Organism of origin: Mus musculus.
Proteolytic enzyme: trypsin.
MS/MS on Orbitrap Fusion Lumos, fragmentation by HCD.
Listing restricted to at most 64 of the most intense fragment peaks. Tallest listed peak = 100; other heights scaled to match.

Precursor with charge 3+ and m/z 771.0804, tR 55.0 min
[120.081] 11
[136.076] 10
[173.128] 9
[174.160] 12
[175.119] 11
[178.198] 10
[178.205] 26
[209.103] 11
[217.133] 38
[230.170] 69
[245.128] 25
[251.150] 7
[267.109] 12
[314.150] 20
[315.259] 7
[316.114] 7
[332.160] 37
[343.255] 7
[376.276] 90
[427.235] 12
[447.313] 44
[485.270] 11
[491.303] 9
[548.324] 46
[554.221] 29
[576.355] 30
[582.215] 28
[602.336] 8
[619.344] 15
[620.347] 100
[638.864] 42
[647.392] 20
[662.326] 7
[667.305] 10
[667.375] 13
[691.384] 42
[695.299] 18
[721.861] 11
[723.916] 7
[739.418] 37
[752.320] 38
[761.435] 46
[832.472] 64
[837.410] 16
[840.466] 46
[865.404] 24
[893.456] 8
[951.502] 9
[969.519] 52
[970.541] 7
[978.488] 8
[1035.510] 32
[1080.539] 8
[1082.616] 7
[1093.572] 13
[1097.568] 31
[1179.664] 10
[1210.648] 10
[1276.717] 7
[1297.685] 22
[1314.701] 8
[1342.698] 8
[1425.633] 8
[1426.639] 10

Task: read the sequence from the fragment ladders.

The precursor sits at m/z 771.0804 with charge 3+, so the neutral mass is 2310.219 Da.

y fragments, read from the C-terminus, starting with one water and one proton (19.018):
y1 376.276: +357.258 = K(+229.16)
y2 491.303: +115.027 = D
y3 548.324: +57.021 = G
y4 647.392: +99.068 = V
y5 761.435: +114.043 = N
y6 832.472: +71.037 = A
y8 1082.616: +250.144 = a gap that may be H + L/I (this step gives no order)
y9 1179.664: +97.048 = P
y10 1276.717: +97.053 = P
The last y ion falls 1034.51 short of MH+, which corresponds to a gap, not read here

The b series is read from the N-terminus and starts from a proton (1.007):
b? 316.114: +315.107 = a gap that may be E + W (this step gives no order)
b? 582.215: +266.101 = a gap that may be E + H (this step gives no order)
b? 695.299: +113.084 = L/I
b? 752.320: +57.021 = G
b? 865.404: +113.084 = L/I
b? 978.488: +113.084 = L/I
b? 1035.510: +57.022 = G
b? 1342.698: +307.188 = a gap, not read here

Joining the ladders at b 1342.698 and y 1082.616: 113.08 = L/I
Joining the ladders at b 1342.698 and y 832.472: 137.06 = H

From these steps alone: [315.107 Da][266.101 Da]LGLLGPPLHANVGDK[TMT6plex]. L = Leu or Ile.

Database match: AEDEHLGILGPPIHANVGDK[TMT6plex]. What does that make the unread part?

315.107 = AED (calculated 315.107)
266.101 = EH (calculated 266.102)
The peptide's calculated mass is 2310.217 Da.

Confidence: 99%
Peak annotations:
- int. HA, 209.10
- whole tag, 230.17
- int. HL, 251.15
- int. EH, 267.11
- b3, 316.11
- y1, 376.28
- y7²⁺, 485.27
- y2, 491.30
- y3, 548.32
- a5, 554.22
- b5, 582.22
- y10²⁺, 638.86
- y4, 647.39
- a6, 667.31
- y11²⁺, 667.38
- b6, 695.30
- y12²⁺, 723.92
- b7, 752.32
- y5, 761.44
- y6, 832.47
- a8, 837.41
- b8, 865.40
- b9, 978.49
- b10, 1035.51
- y8, 1082.62
- y9, 1179.66
- y10, 1276.72
- a13, 1314.70
- b13, 1342.70